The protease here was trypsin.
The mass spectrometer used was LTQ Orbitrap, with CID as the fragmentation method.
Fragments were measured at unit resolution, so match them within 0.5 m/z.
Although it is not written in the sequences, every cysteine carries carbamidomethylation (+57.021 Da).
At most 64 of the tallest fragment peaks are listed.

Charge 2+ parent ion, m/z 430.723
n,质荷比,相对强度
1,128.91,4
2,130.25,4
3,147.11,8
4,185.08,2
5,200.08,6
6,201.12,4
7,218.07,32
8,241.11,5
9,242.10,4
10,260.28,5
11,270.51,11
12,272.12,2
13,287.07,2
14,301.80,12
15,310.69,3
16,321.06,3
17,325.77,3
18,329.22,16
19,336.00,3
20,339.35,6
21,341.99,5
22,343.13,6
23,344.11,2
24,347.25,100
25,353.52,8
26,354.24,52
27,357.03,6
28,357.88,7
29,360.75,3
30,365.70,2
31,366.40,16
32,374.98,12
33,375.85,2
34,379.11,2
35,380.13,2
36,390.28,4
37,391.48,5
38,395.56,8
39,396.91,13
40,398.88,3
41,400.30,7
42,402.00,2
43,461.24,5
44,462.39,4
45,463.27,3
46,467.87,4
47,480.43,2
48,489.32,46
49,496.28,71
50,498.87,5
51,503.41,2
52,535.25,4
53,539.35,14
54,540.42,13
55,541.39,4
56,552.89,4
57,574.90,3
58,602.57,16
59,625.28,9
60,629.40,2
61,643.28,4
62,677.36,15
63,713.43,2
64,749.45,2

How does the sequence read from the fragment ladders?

In neutral form, the 2+ precursor at m/z 430.723 has a mass of 859.431 Da.

Reading the y ions from the C-terminus, with water plus a proton (19.018) as the start:
y1 147.11: +128.09 = K/Q
y2 218.07: +70.96 = A
y3 347.25: +129.18 = E
y5 489.32: +142.07 = tentatively A + A
y6 602.57: +113.25 = L/I
The whole peptide (MH+) lies 257.87 above the last y ion, matching tentatively E + E

That gives [257.87 Da]L[142.07 Da]EA(K/Q); these steps do not settle the rest. Any L could be I.

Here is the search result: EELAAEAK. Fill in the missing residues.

The gap of 257.87 is EE, calculated 258.085.
The gap of 142.07 is AA, calculated 142.074.
The peptide's calculated mass is 859.429 Da.

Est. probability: 99%
Marked peaks:
y1: 147.11
y2: 218.07
b2-H2O: 241.11
y6^2+: 301.80
y3-H2O: 329.22
y3: 347.25
b3-H2O: 354.24
y7^2+: 366.40
y4-H2O: 400.30
y5: 489.32
b5-H2O: 496.28
y6: 602.57
b6-H2O: 625.28
b6: 643.28
y7-H2O: 713.43